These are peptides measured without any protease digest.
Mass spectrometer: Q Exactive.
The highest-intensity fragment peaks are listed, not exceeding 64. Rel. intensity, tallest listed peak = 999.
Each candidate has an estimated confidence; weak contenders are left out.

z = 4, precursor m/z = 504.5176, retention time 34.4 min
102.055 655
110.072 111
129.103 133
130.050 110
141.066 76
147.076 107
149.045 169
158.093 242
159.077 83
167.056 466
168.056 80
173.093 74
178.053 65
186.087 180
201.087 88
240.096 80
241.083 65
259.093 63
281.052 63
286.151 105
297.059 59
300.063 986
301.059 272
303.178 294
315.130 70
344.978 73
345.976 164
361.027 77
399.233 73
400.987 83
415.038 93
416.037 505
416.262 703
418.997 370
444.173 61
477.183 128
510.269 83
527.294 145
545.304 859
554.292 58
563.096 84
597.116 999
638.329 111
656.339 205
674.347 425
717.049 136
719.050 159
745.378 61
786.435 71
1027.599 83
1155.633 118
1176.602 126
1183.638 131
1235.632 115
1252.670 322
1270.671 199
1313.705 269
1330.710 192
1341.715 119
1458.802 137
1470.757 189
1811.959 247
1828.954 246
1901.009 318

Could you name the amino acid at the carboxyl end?
Glutamine [Q].

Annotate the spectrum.
y(1) +Q	147.076
y(2) +R	303.178
y(3) +L	416.262
y(4) +E	545.304
y(5) +E	674.347
y(6) +A	745.378
y(12)	1330.710
y(13) +K	1458.802
y(17)	1901.009
b(2) +NA	186.087
b(3) +E	315.130
b(4) +E	444.173
b(11)	1183.638
b(12) +S	1270.671
b(13) +A	1341.715
b(14) +E	1470.757
y(1)-NH3	130.050
y(2)-NH3	286.151
y(3)-NH3	399.233
y(4)-H2O	527.294
y(5)-H2O	656.339
y(16)-H2O	1811.959
b(12)-H2O	1252.670
a(2)	158.093
internal SA-H2O	141.066
internal SA	159.077
internal AE-CO	173.093
internal AE	201.087
internal EE-H2O	241.083
internal EE	259.093
imm E	102.055

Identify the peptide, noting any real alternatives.
NAEELKARISASAEELRQ
ID confidence: 99%
Not ruled out: none